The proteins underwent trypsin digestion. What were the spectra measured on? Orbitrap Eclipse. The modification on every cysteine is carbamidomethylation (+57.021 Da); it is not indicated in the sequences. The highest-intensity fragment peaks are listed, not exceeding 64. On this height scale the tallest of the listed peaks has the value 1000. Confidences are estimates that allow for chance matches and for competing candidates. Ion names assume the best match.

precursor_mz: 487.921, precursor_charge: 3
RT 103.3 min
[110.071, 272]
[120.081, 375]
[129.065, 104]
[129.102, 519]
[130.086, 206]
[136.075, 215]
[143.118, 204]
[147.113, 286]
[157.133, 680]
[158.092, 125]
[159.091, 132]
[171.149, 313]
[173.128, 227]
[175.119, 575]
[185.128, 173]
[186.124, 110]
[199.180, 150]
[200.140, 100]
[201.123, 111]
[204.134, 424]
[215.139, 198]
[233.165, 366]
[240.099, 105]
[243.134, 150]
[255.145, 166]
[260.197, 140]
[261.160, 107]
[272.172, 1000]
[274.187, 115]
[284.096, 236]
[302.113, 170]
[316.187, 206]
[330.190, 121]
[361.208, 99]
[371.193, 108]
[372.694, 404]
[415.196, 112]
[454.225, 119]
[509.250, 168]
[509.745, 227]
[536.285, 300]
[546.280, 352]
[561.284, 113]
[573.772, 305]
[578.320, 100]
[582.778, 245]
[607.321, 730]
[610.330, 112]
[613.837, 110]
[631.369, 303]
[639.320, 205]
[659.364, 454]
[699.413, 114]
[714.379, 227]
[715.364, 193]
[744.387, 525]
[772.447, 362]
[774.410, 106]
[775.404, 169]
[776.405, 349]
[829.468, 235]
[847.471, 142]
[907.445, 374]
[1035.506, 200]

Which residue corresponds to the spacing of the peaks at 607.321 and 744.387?
Subtraction gives 137.066, which matches the residue mass of histidine (H) (137.059).

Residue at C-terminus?
R, that is, arginine.

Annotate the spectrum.
272.17 -> y2; 607.32 -> y5; 157.13 -> a2; 175.12 -> y1; 744.39 -> y6; 372.69 -> y6++; 907.45 -> y7; 573.77 -> y9-H2O++; 536.29 -> y4; 110.07 -> immonium H; 582.78 -> y9++; 509.75 -> y8-NH3++; 136.08 -> immonium Y; 639.32 -> y10++; 1035.51 -> y8; 215.14 -> int. IE-CO; 185.13 -> b2; 509.25 -> y8-H2O++; 255.15 -> y2-NH3; 243.13 -> int. IE; 158.09 -> y1-NH3; 454.23 -> y7++; 371.19 -> int. IEQ

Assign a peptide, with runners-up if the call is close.
ALIEQYHAYTPR
Chance of being right: 99%
Probably co-isolated: FRQNLLGK, 2+, precursor 488.29. Ions: 147.11 -> y1; 204.13 -> y2; 546.28 -> b4; 659.36 -> b5; 772.45 -> b6; 829.47 -> b7